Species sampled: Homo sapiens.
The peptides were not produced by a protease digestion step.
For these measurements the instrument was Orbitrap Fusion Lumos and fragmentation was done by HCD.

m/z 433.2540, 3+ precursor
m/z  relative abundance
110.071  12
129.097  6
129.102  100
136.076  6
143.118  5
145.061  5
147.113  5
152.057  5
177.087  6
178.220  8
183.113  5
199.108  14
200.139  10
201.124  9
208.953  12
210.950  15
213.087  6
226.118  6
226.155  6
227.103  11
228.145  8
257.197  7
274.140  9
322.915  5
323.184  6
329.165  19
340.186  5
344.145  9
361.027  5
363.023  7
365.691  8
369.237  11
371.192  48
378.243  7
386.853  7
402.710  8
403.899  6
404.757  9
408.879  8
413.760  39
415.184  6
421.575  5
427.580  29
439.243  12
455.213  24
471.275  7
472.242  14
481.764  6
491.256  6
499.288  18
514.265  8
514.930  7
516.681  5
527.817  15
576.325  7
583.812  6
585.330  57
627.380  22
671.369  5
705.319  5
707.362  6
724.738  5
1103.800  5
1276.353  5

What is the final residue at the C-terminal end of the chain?
A (alanine).

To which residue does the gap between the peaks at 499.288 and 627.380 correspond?
Spacing 128.092 -> lysine (K), residue mass 128.095.

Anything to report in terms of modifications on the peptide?
No, nothing to report.

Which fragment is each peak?
177.087 → y2
274.140 → y3
371.192 → y4
499.288 → y5
627.380 → y6
378.243 → y7²⁺
413.760 → y8²⁺
471.275 → y9²⁺
527.817 → y10²⁺
585.330 → y11²⁺
472.242 → b4
671.369 → b6
369.237 → y7-H2O²⁺
404.757 → y8-H2O²⁺
576.325 → y11-H2O²⁺
226.118 → b2-H2O
227.103 → b2-NH3
340.186 → b3-NH3
455.213 → b4-NH3
427.580 → parent-NH3³⁺
200.139 → internal-AK
226.155 → internal-KP
257.197 → internal-KK
344.145 → internal-DLD
415.184 → internal-DLDA

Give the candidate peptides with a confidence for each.
- KDLDAKKKPPSA, probability 99%

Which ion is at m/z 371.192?
The peak at m/z 371.192 is y4: the last 4 residues (PPSA), charge 1+.

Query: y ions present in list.
y2, y3, y4, y5, y6, y7, y8, y9, y10 and y11.

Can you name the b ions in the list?
b4 and b6.